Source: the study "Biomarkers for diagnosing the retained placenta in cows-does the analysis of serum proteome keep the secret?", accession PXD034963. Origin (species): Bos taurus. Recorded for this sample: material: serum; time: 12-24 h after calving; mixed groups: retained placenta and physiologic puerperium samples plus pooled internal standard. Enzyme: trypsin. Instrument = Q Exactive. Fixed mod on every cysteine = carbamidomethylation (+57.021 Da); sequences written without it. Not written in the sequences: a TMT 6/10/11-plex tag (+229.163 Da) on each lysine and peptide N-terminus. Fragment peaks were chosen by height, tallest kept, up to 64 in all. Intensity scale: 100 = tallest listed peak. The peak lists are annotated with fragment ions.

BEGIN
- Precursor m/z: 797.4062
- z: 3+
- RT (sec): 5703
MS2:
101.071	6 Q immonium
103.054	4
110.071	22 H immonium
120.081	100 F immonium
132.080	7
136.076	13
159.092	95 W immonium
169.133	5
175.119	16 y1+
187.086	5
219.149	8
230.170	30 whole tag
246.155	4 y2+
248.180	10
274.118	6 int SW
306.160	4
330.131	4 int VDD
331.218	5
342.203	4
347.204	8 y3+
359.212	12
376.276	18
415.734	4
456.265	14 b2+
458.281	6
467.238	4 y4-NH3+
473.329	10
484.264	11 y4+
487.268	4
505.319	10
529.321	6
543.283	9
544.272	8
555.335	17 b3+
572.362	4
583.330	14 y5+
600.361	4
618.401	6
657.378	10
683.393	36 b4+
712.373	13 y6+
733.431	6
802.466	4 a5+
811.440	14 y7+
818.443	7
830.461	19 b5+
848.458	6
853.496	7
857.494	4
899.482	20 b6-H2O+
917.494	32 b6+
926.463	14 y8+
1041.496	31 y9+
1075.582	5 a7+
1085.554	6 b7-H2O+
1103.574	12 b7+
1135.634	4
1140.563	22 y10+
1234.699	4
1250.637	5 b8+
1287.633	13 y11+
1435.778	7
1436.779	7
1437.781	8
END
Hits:
1. PEVQFSWFVDDVEVHTAR	very strong
Calculated mass: 2389.1906 Da
Error: +2.6 ppm
Termini: one end was not made by the enzyme
Order not shown by the fragments: P1-E2